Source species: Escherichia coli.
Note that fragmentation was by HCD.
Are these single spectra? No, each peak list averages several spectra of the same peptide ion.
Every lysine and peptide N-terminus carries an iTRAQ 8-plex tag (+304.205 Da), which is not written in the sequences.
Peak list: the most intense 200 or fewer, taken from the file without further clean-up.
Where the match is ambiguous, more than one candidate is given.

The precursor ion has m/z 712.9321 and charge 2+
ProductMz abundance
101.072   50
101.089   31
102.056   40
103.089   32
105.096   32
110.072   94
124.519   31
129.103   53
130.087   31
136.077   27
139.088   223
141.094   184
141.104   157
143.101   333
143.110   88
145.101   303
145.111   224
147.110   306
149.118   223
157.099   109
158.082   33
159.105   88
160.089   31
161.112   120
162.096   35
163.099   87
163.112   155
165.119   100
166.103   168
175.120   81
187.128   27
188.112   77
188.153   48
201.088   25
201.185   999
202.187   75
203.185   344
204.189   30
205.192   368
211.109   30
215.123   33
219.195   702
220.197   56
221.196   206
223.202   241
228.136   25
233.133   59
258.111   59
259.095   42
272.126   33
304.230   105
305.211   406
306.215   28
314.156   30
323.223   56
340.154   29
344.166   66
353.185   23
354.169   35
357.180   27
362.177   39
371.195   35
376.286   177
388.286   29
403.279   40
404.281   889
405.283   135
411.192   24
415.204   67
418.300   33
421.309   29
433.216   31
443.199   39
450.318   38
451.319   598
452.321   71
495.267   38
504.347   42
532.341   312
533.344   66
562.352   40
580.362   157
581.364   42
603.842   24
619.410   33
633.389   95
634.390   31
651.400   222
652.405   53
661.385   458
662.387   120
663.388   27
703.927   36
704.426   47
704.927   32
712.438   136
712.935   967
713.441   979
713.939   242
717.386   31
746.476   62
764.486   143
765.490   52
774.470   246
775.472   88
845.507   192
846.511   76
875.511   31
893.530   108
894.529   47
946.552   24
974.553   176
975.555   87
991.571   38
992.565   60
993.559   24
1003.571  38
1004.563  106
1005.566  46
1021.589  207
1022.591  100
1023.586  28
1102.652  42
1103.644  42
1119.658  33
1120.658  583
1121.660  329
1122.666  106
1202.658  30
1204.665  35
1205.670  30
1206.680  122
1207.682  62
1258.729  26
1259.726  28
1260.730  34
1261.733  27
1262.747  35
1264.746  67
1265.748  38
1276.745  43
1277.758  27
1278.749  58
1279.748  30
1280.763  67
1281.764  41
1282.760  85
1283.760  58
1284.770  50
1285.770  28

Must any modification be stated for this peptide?
No, nothing to report.

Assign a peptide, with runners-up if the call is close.
VQELAEK
Estimated probability: 99%

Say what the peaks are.
imm Q 101.072; imm E 102.056; whole tag 305.211; whole tag iso1 306.215; internal QEL-H2O 353.185; internal QEL 371.195; a1 376.286; b1 404.281; b1 iso1 405.283; y1 451.319; y1 iso1 452.321; a2 504.347; b2 532.341; b2 iso1 533.344; y2-H2O 562.352; y2 580.362; y2 iso1 581.364; a3 633.389; a3 iso1 634.390; y3 651.400; y3 iso1 652.405; b3 661.385; b3 iso1 662.387; b3 iso2 663.388; parent-H2O^2+ 703.927; parent-NH3^2+ 704.426; parent-NH3^2+ iso1 704.927; parent^2+ 712.935; parent^2+ iso1 713.441; parent^2+ iso2 713.939; y4-H2O 746.476; y4 764.486; y4 iso1 765.490; b4 774.470; b4 iso1 775.472; b5 845.507; b5 iso1 846.511; y5-H2O 875.511; y5 893.530; y5 iso1 894.529; a6 946.552; b6 974.553; b6 iso1 975.555; y6-H2O 1003.571; y6-NH3 1004.563; y6-NH3 iso1 1005.566; y6 1021.589; y6 iso1 1022.591; y6 iso2 1023.586

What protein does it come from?
Proline--tRNA ligase (proS, P16659), residues 489 to 495.

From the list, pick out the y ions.
y1, y2, y3, y4, y5 and y6.